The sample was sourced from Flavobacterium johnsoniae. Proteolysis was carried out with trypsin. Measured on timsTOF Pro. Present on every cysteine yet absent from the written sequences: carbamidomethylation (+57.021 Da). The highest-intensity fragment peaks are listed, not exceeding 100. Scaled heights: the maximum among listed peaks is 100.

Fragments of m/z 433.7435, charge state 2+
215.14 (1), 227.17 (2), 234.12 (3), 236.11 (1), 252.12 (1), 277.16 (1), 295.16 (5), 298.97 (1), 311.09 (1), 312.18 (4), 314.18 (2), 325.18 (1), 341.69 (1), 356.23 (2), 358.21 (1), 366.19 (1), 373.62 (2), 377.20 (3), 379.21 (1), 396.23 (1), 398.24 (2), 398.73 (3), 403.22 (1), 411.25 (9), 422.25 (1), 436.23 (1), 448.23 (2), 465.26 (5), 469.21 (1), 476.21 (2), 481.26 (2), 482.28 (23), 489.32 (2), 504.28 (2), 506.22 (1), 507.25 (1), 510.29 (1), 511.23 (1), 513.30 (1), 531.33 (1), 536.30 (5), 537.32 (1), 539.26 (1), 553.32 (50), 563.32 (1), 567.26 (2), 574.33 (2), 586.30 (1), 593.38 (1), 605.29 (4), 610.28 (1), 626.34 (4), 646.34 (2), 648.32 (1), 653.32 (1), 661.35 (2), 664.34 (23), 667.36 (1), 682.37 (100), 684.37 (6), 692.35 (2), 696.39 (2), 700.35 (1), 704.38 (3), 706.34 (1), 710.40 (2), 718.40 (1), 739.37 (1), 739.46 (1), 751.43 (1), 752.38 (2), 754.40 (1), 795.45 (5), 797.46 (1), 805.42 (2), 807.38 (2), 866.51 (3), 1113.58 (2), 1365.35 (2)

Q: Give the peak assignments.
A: 312.18 y2+, 411.25 y3+, 482.28 y4+, 553.32 y5+, 682.37 y6+, 341.69 y6++, 795.45 y7+, 314.18 b3+, 465.26 y4-NH3+, 536.30 y5-NH3+, 379.21 int. AAVH

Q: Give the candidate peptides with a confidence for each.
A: ALEAAVHR
Probability: 0.99

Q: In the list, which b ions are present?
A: b3.

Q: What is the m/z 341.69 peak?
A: m/z: 341.69 | Ion: y6++ | Description: the last 6 residues (EAAVHR), charge 2+

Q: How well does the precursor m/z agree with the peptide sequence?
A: The calculated m/z is 433.7458, so the error is -5.2 ppm.

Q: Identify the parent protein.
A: asparagine synthase (glutamine-hydrolyzing) (asnB, A0A1J7CNT2), residues 215 to 222 (not unique: other genes encoding it, 1).